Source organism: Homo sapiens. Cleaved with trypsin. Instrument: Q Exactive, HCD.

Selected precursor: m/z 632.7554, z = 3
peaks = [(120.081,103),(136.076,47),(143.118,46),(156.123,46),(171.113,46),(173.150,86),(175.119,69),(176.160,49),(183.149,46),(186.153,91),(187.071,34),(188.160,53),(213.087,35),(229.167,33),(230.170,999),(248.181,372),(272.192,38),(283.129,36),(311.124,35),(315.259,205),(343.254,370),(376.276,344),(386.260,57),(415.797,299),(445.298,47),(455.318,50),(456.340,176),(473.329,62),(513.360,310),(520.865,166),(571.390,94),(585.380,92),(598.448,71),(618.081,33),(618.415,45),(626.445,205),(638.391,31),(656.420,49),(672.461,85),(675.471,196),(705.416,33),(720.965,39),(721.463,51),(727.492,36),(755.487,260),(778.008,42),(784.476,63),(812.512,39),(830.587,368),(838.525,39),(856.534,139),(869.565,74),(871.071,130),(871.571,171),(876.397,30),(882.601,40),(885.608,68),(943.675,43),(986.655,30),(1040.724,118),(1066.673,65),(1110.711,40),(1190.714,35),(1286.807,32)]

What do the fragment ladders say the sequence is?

Neutral precursor mass: 1895.244 Da, from m/z 632.7554 at charge 3+.

y fragments, read from the C-terminus, starting with one water and one proton (19.018):
y1 376.276: +357.258 = K(+229.16)
y3 830.587: +454.311 = a gap consistent with K(+229.16) + P
y4 943.675: +113.088 = L/I
y5 1040.724: +97.049 = P
MH+ - last y ion: 855.53 = a gap, left open

Starting from a proton (1.007), the b series reads from the N-terminus:
b1 343.254: +342.247 = L/I with the terminal +229.16
b2 456.340: +113.086 = L/I
b3 513.360: +57.020 = G
b4 626.445: +113.085 = L/I
b5 755.487: +129.042 = E
b6 856.534: +101.047 = T
b8 1066.673: +210.139 = a gap consistent with L/I + P
The last b ion falls 811.57 short of MH+ minus water, which corresponds to a gap, left open

These steps get as far as [TMT6plex]-LLGLETPL[454.311 Da]K[TMT6plex], leaving the gaps open. Read L as L or I.

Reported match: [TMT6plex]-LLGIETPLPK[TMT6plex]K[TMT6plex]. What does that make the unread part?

PK[TMT6plex] accounts for the 454.311 gap (calc. 454.311).
The peptide's calculated mass is 1895.243 Da.

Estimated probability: 0.99
Peak labels:
143.118	int. LG-28
171.113	int. LG
230.170	tag ion
315.259	a_1
343.254	b_1
376.276	y_1
415.797	y_3^2+
455.318	int. PK[TMT6plex]
456.340	b_2
513.360	b_3
520.865	y_5^2+
571.390	y_6^2+
598.448	a_4
626.445	b_4
720.965	y_9^2+
721.463	y_9^2+ isotope
727.492	a_5
755.487	b_5
830.587	y_3
838.525	b_6-18
856.534	b_6
943.675	y_4
1040.724	y_5
1066.673	b_8